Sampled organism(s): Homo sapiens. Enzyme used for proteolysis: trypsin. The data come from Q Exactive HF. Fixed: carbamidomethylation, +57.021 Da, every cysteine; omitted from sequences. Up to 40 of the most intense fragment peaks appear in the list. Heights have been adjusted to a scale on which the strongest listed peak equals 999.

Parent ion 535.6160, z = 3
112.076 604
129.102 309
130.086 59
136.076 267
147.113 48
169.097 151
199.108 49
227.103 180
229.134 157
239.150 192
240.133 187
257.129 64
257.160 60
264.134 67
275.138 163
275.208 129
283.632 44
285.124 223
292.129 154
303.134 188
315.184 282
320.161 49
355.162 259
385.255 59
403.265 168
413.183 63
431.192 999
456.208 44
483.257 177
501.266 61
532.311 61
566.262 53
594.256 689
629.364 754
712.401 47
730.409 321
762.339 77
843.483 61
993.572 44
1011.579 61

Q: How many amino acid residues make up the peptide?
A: 13 residues in total.

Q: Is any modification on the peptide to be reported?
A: Yes, as follows: acetylation on the N-terminus.

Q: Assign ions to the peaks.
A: a1 = 112.08 | y1-H2O = 129.10 | y1-NH3 = 130.09 | imm(Y) = 136.08 | y1 = 147.11 | PA internal = 169.10 | TP internal = 199.11 | PE internal = 227.10 | QK internal = 257.16 | YQ-CO internal = 264.13 | a2 = 275.14 | y2 = 275.21 | b2-H2O = 285.12 | YQ internal = 292.13 | b2 = 303.13 | y5(2+) = 315.18 | PEQ internal = 355.16 | y3-H2O = 385.26 | y3 = 403.27 | b3-H2O = 413.18 | b3 = 431.19 | TPEQ internal = 456.21 | PEQK internal = 483.26 | y4 = 532.31 | a4 = 566.26 | b4 = 594.26 | y5 = 629.36 | y6-H2O = 712.40 | y6 = 730.41 | b6 = 762.34 | y7 = 843.48 | y9-H2O = 993.57 | y9 = 1011.58

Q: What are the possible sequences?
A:
* (ac)-PYQYPALTPEQKK (firm, 99%)

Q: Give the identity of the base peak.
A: For m/z 431.192, the assignment is b3: the first 3 residues (PYQ), charge 1+.

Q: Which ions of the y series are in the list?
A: y1, y2, y3, y4, y5, y6, y7 and y9.

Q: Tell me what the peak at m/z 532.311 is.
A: m/z 532.311: y4, the last 4 residues (EQKK), charge 1+.

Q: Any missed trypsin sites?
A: The sequence shows 1: after K12.